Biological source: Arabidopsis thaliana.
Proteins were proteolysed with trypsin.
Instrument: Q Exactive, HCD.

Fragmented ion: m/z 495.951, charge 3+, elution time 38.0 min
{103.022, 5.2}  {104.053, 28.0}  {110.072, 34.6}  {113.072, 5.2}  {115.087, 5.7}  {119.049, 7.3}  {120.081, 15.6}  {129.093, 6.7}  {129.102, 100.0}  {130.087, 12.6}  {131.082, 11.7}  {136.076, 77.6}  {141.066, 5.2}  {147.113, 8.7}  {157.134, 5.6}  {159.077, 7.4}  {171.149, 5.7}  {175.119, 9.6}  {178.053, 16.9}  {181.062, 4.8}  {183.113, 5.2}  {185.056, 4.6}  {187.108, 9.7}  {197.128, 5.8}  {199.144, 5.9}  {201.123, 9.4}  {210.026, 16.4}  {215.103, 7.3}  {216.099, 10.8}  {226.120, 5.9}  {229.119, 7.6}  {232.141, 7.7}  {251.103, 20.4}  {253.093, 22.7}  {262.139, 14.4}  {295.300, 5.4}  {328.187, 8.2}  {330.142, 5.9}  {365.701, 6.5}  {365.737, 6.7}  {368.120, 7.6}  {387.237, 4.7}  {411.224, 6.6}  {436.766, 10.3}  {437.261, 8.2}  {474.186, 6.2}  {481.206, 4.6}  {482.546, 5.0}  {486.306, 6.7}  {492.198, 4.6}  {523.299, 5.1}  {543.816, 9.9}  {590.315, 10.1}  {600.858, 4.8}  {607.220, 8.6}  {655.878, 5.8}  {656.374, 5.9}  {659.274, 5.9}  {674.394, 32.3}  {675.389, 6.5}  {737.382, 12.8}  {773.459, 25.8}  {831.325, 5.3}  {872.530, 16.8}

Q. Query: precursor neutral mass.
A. 1484.831 Da, from (m/z − 1.00728) × 3.

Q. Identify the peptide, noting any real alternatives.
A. ASQLDVVVSNKLGR
Probability: 99%

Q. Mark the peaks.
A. 131.08 is a2, 141.07 is b2-H2O, 159.08 is b2, 175.12 is y1, 232.14 is y2, 328.19 is internal-LDV, 387.24 is y7++, 436.77 is y8++, 486.31 is y9++, 543.82 is y10++, 655.88 is y12-NH3++, 656.37 is b13++, 674.39 is y6, 773.46 is y7, 872.53 is y8

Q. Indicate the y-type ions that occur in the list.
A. y1, y2, y6, y7, y8, y9 and y10.

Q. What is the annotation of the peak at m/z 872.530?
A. That peak, m/z 872.530, is y8: the last 8 residues (VVSNKLGR), charge 1+.

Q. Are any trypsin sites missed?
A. Uncut after K11; total 1.

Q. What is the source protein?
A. Large ribosomal subunit protein eL32y (RPL32B, Q9FHG2), residues 113 to 126.